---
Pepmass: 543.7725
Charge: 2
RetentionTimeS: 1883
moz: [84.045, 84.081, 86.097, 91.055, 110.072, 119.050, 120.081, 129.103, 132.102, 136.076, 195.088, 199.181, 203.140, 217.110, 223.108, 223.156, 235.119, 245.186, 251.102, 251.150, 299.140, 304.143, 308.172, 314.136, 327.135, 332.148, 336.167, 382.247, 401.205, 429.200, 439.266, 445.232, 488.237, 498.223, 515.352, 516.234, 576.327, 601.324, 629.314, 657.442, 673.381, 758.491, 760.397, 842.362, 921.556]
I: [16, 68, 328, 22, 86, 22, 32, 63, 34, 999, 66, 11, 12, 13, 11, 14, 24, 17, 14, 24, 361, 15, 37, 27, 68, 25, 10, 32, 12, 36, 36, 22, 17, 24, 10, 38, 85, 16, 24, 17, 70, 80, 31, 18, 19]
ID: YYSPHGHIL [0.99]
Modifications: none
Theoretical neutral mass: 1085.5294 Da
Mass error: +0.9 ppm
Intensity explained: 80%
Protein: Eukaryotic translation initiation factor 2A (EIF2A, Q9BY44)
Organism: Homo sapiens
Neutral mass: 1085.530 Da
Identified fragments:
| m/z | ion |
|---|---|
| 136.076 | immonium Y |
| 299.140 | a2 |
| 86.097 | immonium L/I |
| 110.072 | immonium H |
| 576.327 | y5 |
| 673.381 | y6 |
| 327.135 | b2 |
| 195.088 | HG internal |
| 308.172 | GHI internal |
| 439.266 | y4 |
| 429.200 | PHGH internal |
| 132.102 | y1 |
| 382.247 | y3 |
| 332.148 | HGH internal |
| 251.150 | HI internal |
| 235.119 | PH internal |
| 445.232 | HGHI internal |
| 842.362 | b7 |
| 245.186 | y2 |
| 223.156 | HI-CO internal |
| 251.102 | YS internal |
| 223.108 | YS-CO internal |

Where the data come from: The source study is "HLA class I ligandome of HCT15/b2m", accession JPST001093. Sample species: Homo sapiens. The spectra come from peptides that were not subjected to protease digestion. Note that the instrument was Q Exactive.